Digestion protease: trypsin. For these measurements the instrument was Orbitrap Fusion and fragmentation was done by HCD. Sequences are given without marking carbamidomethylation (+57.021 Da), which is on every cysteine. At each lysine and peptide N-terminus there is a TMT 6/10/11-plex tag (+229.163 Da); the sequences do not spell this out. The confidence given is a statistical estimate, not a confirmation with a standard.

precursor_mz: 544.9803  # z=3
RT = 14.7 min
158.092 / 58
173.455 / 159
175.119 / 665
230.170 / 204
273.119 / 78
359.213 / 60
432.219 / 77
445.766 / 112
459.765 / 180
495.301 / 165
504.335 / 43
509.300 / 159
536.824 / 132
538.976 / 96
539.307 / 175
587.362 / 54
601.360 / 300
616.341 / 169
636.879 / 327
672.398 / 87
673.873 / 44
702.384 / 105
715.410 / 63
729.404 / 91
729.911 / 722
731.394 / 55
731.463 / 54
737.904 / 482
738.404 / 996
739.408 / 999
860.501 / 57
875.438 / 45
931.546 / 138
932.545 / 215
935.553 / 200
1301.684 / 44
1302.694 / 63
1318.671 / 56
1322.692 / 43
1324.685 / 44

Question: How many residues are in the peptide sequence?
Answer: Its length is 11 residues.

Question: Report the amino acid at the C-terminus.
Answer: Arginine (R).

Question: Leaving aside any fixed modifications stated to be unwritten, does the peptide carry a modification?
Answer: No, none.

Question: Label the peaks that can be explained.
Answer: y1 +R (175.119), y4 +AAD (432.219), y6 +AI (616.341), y7 +V (715.410), y8 +C (875.438), y10^2 +KN (673.873), b4^2 (459.765), b5^2 +V (509.300), b7^2 +AI (601.360), b8^2 +A (636.879), b9^2 +A (672.398), b10^2 +D (729.911), y1-NH3 (158.092), y2-NH3 (273.119), prec-H2O^3 (538.976), prec-NH3^3 (539.307), tag ion (230.170)

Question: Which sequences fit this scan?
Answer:
- GKNCVAIAADR: 0.99

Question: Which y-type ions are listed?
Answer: y1, y4, y6, y7, y8 and y10.

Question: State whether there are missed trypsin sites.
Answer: 1, namely after K2.

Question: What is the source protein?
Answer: Proteasome subunit beta type-3 (PSMB3, P49720), residues 16 to 26.